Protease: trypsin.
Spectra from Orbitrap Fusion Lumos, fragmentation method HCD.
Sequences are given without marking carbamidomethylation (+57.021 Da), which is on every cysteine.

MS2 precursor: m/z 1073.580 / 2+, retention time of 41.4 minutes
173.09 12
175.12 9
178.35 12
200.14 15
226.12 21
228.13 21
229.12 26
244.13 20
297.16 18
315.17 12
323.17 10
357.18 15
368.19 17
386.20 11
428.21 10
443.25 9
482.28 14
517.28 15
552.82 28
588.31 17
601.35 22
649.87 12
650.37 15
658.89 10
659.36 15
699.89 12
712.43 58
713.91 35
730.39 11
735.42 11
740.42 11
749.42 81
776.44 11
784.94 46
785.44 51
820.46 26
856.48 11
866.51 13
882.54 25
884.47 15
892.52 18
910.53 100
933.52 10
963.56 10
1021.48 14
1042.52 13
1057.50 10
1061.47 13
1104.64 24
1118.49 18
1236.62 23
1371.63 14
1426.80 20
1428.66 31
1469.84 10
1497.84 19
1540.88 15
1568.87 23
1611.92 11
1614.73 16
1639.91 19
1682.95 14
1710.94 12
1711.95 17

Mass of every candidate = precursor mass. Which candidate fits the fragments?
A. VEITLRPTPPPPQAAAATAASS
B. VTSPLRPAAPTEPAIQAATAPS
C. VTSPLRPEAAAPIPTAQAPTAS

VEITLRPTPPPPQAAAATAASS, choice A.

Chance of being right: 0.99
Matched peaks: int. AT at 173.09, int. PQ at 226.12, b2 at 229.12, int. AAT at 244.13, int. PQA at 297.16, int. AAAT at 315.17, int. PPQ at 323.17, int. PQAA at 368.19, b4 at 443.25, int. PPPPQ at 517.28, int. PPPPQA at 588.31, b11^2 at 601.35, b12^2 at 649.87, b12^2 isotope at 650.37, b6 at 712.43, b13^2 at 713.91, b14-H2O^2 at 740.42, b14^2 at 749.42, b15-NH3^2 at 776.44, b15^2 at 784.94, b15^2 isotope at 785.44, b16^2 at 820.46, a8 at 882.54, b8-H2O at 892.52, b8 at 910.53, b19-NH3^2 at 933.52, y12 at 1042.52, b10 at 1104.64, y14 at 1236.62, b13 at 1426.80, a14 at 1469.84, b14 at 1497.84, a15 at 1540.88, b15 at 1568.87, a16 at 1611.92, b16 at 1639.91, a17 at 1682.95, b17 at 1710.94, b17 isotope at 1711.95